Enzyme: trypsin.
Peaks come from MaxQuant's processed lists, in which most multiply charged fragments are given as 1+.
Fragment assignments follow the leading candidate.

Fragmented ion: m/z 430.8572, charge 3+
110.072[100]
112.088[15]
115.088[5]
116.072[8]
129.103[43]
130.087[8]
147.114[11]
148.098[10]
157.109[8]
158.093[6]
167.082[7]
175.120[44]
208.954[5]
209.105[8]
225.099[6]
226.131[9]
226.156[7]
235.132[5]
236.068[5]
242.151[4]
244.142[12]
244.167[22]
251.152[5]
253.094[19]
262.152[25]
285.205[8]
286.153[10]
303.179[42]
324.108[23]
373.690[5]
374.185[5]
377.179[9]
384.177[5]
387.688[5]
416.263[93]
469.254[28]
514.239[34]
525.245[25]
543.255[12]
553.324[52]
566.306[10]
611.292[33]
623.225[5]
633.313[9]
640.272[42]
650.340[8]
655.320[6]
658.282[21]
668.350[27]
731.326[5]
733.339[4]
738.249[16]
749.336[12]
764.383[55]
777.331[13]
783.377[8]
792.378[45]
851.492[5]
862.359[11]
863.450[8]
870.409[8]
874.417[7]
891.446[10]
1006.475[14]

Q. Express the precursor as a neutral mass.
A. 1289.550 Da = 3 × (m/z − 1.00728).

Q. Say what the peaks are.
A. 110.07 -> imm(H) | 112.09 -> imm(R-NH3) | 157.11 -> y1-H2O | 158.09 -> y1-NH3 | 175.12 -> y1 | 225.10 -> internal DH-CO | 226.13 -> b2-H3PO4 | 242.15 -> internal LQ | 251.15 -> internal HL | 253.09 -> internal DH | 286.15 -> y2-NH3 | 303.18 -> y2 | 324.11 -> b2 | 416.26 -> y3 | 525.25 -> b5-H3PO4 | 553.32 -> y4 | 623.23 -> b5 | 640.27 -> b6-H3PO4 | 650.34 -> y5-H2O | 668.35 -> y5 | 738.25 -> b6 | 777.33 -> b7-H3PO4 | 783.38 -> y6 | 870.41 -> y7

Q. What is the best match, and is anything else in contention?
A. RS[Phospho]PSDDHLQR (98%)

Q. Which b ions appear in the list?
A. b2, b5 and b6.

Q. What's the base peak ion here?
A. At m/z 110.072 the ion is imm(H), which denotes the immonium ion of histidine.

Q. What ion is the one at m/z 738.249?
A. For m/z 738.249, the assignment is b6: the first 6 residues (RSPSDD), charge 1+.